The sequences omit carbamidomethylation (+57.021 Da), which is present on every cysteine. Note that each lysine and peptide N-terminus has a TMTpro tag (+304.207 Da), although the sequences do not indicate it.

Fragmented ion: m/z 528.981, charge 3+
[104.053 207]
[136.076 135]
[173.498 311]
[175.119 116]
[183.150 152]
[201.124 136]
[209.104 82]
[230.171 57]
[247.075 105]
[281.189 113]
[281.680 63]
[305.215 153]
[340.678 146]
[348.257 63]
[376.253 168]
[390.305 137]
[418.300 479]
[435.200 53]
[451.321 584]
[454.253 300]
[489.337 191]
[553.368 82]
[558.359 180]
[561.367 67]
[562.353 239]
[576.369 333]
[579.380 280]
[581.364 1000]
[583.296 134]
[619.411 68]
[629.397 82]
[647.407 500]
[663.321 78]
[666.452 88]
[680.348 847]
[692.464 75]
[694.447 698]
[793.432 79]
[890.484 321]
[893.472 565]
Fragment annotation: imm(M) = 104.053; y2-NH3^2+ = 281.680; tag ion = 305.215; a1 = 348.257; b1 = 376.253; y1 = 451.321; b2 = 489.337; b3-H2O = 558.359; y2-H2O = 561.367; y2-NH3 = 562.353; b3 = 576.369; y2 = 579.380; a4 = 619.411; b4-H2O = 629.397; b4 = 647.407; y3 = 692.464; b6 = 893.472
Proposed peptide: ALSAMDLQK
Estimated confidence: almost certain, 99%
Other candidates: none found
Modifications: only the fixed ones | Calculated mass: 1583.9202 Da | Intensity explained: 40% | Protein: Charged multivesicular body protein 1a (Chmp1a, Q921W0) | Residues: 99-107 | Organism: Mus musculus | Precursor neutral mass: 1583.921 Da | Order not shown by the fragments: M5-D6
Apparently also in the isolation window: IYIPLPEAHAR, 3+, precursor 528.65. Ions: y1 = 175.119; y4 = 454.253; b2 = 581.364; y5 = 583.296; y6 = 680.348; b3 = 694.447; y7 = 793.432; y8 = 890.484

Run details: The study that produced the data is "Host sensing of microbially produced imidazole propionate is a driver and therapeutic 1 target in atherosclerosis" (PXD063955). Sample organism: Mus musculus. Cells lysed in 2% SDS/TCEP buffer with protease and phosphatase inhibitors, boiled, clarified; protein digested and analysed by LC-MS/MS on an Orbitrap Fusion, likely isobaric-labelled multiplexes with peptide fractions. The protease used was trypsin. Spectra from Orbitrap Fusion, fragmentation method HCD.